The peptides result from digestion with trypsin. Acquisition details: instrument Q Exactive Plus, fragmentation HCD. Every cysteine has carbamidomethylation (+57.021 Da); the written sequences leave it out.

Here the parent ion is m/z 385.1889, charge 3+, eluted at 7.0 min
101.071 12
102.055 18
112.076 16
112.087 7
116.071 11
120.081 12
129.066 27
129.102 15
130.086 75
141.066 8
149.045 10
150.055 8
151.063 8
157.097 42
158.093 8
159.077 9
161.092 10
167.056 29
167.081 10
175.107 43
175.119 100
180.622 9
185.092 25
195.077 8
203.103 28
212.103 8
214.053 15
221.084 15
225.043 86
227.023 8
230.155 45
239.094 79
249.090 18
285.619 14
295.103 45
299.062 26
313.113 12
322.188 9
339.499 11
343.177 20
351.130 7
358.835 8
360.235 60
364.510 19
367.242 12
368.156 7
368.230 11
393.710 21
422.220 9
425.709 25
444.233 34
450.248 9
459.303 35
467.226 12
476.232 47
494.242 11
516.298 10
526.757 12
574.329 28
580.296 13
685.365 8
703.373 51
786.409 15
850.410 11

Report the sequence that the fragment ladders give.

Given a precursor m/z of 385.1889 and a charge of 3+, the neutral mass equals 1152.545 Da.

y series | from C-terminus | start H2O + H+ (19.018):
y1 175.119: +156.101 = R
y3 360.235: +185.116 = a gap, perhaps G + K
y4 459.303: +99.068 = V
y5 574.329: +115.026 = D
y6 703.373: +129.044 = E
y7 850.410: +147.037 = M(+15.99)
Mass difference, last y ion to MH+: 303.14 = a gap, perhaps M(+15.99) + R

Putting the steps together: (303.14 Da)M[Oxidation]EDV(185.116 Da)R. This is not a full sequence.

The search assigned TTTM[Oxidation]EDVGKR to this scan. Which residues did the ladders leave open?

- TTT: calculated 303.143, observed 303.14
- GK: calculated 185.116, observed 185.116
Whole peptide: calculated 1152.544 Da, measured 1152.545.

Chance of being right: 99%
Interpreted peaks: E immonium 102.055 | R-NH3 immonium 112.087 | y1-NH3+ 158.093 | a2+ 175.107 | y1+ 175.119 | y3++ 180.622 | b2-H2O+ 185.092 | b2+ 203.103 | y4++ 230.155 | y3+ 360.235 | y7-CH4SO++ 393.710 | y7++ 425.709 | y8-CH4SO++ 444.233 | y4+ 459.303 | y8-H2O++ 467.226 | y8++ 476.232 | y9++ 526.757 | y5+ 574.329 | y6-H2O+ 685.365 | y6+ 703.373 | y7-CH4SO+ 786.409 | y7+ 850.410